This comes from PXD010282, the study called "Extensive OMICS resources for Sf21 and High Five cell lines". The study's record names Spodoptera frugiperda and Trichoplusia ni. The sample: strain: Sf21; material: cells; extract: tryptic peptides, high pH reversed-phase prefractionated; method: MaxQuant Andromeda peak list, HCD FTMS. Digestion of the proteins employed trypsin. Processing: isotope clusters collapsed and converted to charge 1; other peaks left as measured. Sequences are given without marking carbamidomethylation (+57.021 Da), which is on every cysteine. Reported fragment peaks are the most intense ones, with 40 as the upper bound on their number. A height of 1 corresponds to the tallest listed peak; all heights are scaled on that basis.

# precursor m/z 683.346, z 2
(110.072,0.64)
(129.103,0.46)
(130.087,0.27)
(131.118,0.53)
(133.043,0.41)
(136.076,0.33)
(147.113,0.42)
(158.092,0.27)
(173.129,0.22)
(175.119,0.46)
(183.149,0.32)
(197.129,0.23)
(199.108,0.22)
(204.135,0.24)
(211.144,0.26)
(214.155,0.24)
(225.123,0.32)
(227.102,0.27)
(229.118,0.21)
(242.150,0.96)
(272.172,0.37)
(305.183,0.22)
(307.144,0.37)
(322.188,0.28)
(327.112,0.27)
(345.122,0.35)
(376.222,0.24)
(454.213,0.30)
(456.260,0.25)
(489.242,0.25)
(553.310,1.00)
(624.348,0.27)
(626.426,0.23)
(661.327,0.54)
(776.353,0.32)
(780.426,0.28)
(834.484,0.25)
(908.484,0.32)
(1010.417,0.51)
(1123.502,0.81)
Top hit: CPSIQYQLAGTK
Chance of being right: 99%
Formula: C59H96N16O19S
Calculated mass: 1364.6758 Da
Matched intensity: 31%
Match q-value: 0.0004
Order not shown by the fragments: C1-S3, Y6-L8, G10-T11
Marked peaks:
ion	m/z
y1-H2O	129.103
y1-NH3	130.087
a1	133.043
Imm-Y	136.076
y1	147.113
internal-LAG	242.150
y3	305.183
b3-H2O	327.112
b3	345.122
y4	376.222
y7	780.426
y8	908.484